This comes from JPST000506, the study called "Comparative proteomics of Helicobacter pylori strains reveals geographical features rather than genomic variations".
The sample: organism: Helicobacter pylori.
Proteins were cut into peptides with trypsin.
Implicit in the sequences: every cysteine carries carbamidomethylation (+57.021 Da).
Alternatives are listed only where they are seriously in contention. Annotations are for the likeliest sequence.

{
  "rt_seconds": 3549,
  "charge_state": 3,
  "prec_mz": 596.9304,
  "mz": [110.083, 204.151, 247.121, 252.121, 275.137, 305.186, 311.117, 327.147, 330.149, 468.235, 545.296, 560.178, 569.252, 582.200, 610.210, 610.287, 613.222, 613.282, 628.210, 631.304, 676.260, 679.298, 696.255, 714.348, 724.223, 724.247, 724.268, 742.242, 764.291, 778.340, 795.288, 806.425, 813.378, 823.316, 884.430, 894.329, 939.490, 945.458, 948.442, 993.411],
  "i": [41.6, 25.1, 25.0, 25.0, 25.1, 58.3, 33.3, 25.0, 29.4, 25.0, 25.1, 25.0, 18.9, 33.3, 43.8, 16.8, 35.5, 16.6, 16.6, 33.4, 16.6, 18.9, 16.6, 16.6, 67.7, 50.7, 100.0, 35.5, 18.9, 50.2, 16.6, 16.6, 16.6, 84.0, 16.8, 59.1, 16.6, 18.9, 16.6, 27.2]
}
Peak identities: y5 = 631.30; y6 = 778.34; y8 = 948.44; b6 = 628.21; b7-H2O = 724.25; b8-H2O = 823.32; b10-H2O = 993.41
Leading candidate: EGSGCHNVAVM[+15.9949]YYTGK, very likely
Elemental formula: C75H113N21O26S2
Theoretical neutral mass: 1787.7607 Da
Precursor mass error: +4.8 ppm
Bonds covered: 4 of 15
From protein: Putative beta-lactamase HcpD (hcpD, Q9ZMS0)
Species: Helicobacter pylori
Measured neutral mass: 1787.769 Da
Order not fixed by the main ion series: E1-H6, N7-V8, A9-V10, Y12-K16